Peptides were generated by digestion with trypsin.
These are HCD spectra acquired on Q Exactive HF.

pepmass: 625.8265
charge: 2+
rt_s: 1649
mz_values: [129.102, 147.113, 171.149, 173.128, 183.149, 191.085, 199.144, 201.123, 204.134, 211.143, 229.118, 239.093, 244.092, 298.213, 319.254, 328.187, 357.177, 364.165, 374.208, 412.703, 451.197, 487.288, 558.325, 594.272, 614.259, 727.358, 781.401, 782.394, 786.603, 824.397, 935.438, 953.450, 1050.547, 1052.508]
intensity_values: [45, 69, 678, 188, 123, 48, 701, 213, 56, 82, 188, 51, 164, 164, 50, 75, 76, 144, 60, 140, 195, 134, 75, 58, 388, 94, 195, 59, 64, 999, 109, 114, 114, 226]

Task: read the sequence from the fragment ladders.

Charge 2+ and m/z 625.8265 put the neutral mass of the precursor at 1249.638 Da.

y-ion ladder, read starting at the C-terminus, from H2O plus a proton (19.018):
y1 147.113: +128.095 = K
y2 204.134: +57.021 = G
y3 364.165: +160.031 = C(+57.02)
y4 451.197: +87.032 = S
y5 614.259: +163.062 = Y
y7 824.397: +210.138 = tentatively L/I + P, order unknown
y9 1052.508: +228.111 = tentatively D + L/I, or E + V, or M + P, order unknown
Step from the final y ion to the whole peptide (MH+): 198.14 = perhaps V + V

b series, N-terminal residue first, counted from a proton (1.007):
b2 199.144: +198.137 = perhaps V + V
b3 298.213: +99.069 = V

Across the two ladders, b 298.213 to the complement of y 824.397: 129.04 = E

These singly charged ions give only part of the sequence: (198.137 Da)VE(210.138 Da)YSC(cam)GK.

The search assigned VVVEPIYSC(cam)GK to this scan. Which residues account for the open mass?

The gap of 198.137 is VV, calculated 198.137.
The gap of 210.138 is PI, calculated 210.137.
Total: 1249.638 Da calculated, 1249.638 Da from the precursor.

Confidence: 0.99
Assigned peaks: y1-H2O (129.102) | y1 (147.113) | a2 (171.149) | int PI-CO (183.149) | b2 (199.144) | int VE-CO (201.123) | y2 (204.134) | int PI (211.143) | int VE (229.118) | b3 (298.213) | int VVE (328.187) | y3 (364.165) | int PIY (374.208) | y7^2+ (412.703) | y4 (451.197) | y5 (614.259) | y7 (824.397) | y8-H2O (935.438) | y9 (1052.508)